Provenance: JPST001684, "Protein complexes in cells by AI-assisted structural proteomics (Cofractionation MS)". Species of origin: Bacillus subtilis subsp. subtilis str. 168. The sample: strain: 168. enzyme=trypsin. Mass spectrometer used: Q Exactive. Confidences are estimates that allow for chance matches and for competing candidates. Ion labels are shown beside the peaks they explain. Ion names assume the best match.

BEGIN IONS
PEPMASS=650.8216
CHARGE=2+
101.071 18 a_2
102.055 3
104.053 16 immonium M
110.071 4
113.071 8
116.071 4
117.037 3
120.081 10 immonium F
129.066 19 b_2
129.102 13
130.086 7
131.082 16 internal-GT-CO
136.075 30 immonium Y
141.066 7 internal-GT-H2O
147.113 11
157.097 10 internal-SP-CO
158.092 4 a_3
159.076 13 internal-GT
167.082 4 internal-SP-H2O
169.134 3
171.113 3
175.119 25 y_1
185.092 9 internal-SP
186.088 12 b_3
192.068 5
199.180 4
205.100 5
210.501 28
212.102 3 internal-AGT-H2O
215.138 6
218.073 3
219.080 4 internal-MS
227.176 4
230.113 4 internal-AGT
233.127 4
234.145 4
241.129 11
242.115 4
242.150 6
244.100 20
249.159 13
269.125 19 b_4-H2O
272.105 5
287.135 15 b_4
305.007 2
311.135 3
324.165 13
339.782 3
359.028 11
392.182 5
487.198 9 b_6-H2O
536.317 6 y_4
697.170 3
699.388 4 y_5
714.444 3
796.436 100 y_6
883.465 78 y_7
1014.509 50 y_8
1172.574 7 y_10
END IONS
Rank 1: GAGTMSPYTFLR 0.99
Modifications: none
Formula: C58H89N15O17S
Intensity explained: 69%
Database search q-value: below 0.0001
Source protein: Glycine--tRNA ligase alpha subunit (glyQ, P54380)
Residues: 30-41
Precursor neutral mass: 1299.629 Da
Order not shown by the fragments: G1-A2, T9-L11